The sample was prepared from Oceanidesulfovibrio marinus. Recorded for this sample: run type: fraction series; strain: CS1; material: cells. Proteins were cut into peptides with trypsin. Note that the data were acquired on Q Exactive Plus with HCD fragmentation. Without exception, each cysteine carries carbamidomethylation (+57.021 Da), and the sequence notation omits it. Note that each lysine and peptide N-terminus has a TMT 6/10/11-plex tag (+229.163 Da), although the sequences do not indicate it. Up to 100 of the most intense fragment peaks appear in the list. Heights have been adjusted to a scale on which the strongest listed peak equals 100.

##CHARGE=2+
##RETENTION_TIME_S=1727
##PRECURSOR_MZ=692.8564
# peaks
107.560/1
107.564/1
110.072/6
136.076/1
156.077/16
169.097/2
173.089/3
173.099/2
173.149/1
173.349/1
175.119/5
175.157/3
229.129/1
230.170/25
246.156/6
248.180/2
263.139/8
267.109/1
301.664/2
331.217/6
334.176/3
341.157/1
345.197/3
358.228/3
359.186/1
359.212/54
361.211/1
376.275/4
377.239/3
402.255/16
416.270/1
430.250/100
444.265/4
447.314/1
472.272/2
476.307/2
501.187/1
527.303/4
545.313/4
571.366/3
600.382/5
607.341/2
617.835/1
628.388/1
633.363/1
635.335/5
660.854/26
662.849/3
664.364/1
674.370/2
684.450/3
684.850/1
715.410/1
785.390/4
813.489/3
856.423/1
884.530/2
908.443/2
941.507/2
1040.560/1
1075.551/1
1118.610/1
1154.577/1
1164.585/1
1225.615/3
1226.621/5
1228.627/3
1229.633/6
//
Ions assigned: immonium H 110.072, y1 156.077, cleaved tag 230.170, y2-NH3 267.109, a1 331.217, y3 341.157, b1 359.212, y4 501.187, b3 571.366, b4 684.450, b5 813.489, b6 884.530, b9 1229.633
Peptide candidates:
- ELVIEACGQH (prob. 99%)
Molecular formula: C56[13C]4H98N15[15N]O19S
Mass error: -2.7 ppm
Observed mass: 1383.698 Da
Residues the ladder does not order: L2-V3, G8-Q9